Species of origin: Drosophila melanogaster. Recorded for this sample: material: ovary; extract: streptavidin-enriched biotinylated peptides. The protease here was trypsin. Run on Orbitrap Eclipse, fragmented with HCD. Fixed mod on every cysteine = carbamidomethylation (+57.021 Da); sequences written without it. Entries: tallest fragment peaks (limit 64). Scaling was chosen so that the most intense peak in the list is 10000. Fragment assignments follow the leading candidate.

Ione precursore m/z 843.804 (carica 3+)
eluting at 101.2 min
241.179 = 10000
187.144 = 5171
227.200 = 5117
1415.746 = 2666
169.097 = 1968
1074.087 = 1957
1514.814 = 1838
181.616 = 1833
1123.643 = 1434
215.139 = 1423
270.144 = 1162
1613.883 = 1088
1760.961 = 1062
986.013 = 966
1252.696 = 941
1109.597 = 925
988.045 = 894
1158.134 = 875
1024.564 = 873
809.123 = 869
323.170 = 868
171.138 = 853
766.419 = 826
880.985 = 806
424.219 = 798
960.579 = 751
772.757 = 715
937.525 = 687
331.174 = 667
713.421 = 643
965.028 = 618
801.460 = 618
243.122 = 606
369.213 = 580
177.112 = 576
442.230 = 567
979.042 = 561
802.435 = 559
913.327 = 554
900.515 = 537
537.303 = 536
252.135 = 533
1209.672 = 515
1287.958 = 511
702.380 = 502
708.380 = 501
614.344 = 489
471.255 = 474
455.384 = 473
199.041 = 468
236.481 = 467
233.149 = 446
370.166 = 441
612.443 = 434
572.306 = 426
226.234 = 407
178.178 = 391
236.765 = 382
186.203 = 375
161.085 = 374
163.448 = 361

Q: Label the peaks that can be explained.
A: 187.144 (a2), 215.139 (b2), 233.149 (y2), 252.135 (internal-PAT-H2O), 270.144 (internal-PAT), 442.230 (internal-PATAT), 537.303 (b6-H2O), 708.380 (y12^2), 713.421 (y7-H2O), 880.985 (y15^2), 937.525 (y16^2), 960.579 (y9), 979.042 (y17-H2O^2), 988.045 (y17^2), 1074.087 (y19^2), 1109.597 (y20^2), 1123.643 (y10), 1158.134 (y21^2), 1252.696 (y11), 1415.746 (y12), 1514.814 (y13), 1613.883 (y14), 1760.961 (y15)

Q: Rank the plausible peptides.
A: TIPATATLFVVYEYTKRALSATL
Confidence: 99%
Other contenders: none close

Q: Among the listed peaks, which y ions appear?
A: y2, y9, y10, y11, y12, y13, y14, y15, y16, y17, y19, y20 and y21.